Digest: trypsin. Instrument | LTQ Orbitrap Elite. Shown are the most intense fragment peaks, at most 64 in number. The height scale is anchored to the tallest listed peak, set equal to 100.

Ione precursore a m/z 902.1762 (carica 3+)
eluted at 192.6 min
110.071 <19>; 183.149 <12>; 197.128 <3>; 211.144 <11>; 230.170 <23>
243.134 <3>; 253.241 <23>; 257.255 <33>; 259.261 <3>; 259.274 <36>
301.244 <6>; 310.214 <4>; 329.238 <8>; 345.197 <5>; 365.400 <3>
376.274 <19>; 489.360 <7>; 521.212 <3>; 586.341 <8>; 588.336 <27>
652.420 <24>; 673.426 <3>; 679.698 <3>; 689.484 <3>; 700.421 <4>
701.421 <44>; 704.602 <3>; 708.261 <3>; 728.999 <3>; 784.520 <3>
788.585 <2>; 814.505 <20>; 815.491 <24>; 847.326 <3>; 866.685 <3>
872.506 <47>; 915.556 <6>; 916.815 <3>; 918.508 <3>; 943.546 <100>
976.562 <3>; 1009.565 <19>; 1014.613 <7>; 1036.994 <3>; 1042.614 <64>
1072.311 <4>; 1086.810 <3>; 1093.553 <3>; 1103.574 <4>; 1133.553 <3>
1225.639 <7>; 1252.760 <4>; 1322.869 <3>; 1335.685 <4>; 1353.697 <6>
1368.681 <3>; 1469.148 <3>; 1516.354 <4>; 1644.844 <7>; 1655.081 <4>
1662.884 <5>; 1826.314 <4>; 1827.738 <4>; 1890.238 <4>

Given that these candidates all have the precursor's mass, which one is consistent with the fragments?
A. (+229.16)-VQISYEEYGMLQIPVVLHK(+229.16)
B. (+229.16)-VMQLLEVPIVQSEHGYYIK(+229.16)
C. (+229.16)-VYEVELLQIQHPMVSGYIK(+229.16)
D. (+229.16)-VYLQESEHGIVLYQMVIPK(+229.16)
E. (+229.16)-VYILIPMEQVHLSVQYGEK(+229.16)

B.

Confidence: almost certain, 99%
Ion assignments: {"imm H": 110.07, "internal-PI-CO": 183.15, "internal-VP": 197.13, "internal-PI": 211.14, "tag ion": 230.17, "internal-LE": 243.13, "a1": 301.24, "internal-VPI": 310.21, "b1": 329.24, "y1": 376.27, "y2": 489.36, "internal-HGYY": 521.21, "b3": 588.34, "y3": 652.42, "a4": 673.43, "b4": 701.42, "b5": 814.51, "y4": 815.49, "y5": 872.51, "a6": 915.56, "b6": 943.55, "y6": 1009.57, "a7": 1014.61, "b7": 1042.61, "y8": 1225.64, "b9": 1252.76, "y9-H2O": 1335.69, "y9": 1353.70}